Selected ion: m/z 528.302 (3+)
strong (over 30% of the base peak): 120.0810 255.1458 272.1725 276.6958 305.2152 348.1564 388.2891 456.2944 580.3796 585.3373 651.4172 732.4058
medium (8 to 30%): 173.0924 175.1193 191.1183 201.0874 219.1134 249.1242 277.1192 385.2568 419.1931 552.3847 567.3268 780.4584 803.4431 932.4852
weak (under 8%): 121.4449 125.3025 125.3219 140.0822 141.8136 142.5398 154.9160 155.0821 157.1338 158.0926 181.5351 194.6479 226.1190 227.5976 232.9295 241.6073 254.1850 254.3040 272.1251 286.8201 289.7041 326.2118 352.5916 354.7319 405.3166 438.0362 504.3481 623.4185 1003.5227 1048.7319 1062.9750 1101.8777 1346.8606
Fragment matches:
| m/z | ion |
|---|---|
| 120.0810 | Imm-F |
| 158.0926 | y1-NH3 |
| 173.0924 | internal AE-CO |
| 175.1193 | y1 |
| 191.1183 | internal FA-CO |
| 201.0874 | internal AE |
| 219.1134 | internal FA |
| 249.1242 | internal FE-CO |
| 255.1458 | y2-NH3 |
| 272.1251 | internal AEA |
| 272.1725 | y2 |
| 277.1192 | internal FE |
| 305.2152 | whole tag |
| 326.2118 | b3++ |
| 348.1564 | internal FAE |
| 385.2568 | y3 |
| 405.3166 | a1 |
| 419.1931 | internal FAEA |
| 456.2944 | y4 |
| 552.3847 | a2 |
| 567.3268 | y5-H2O |
| 580.3796 | b2 |
| 585.3373 | y5 |
| 623.4185 | a3 |
| 651.4172 | b3 |
| 732.4058 | y6 |
| 780.4584 | b4 |
| 803.4431 | y7 |
| 932.4852 | y8 |
| 1003.5227 | y9 |
ID: K(+304.21)FAEAFEAIPR
Estimated probability: 98%
Modifications: a TMTpro tag on K1 | Elemental formula: C68[13C]7H116N16[15N]2O19 | Share of listed intensity explained: 75% | Bonds covered: 9 of 10 | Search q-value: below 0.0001 | Precursor neutral mass: 1581.884 Da | Order taken from the database: K1-F2

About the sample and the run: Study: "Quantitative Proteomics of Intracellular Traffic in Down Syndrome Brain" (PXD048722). Species sampled: Mus musculus. Sample details: strain: Ts65Dn x B6C3F1 offspring; material: cerebral cortex synaptic fraction; extract: Triton-insoluble synaptic fraction. Digestion was done with trypsin. Mass spectrometer: Orbitrap Fusion.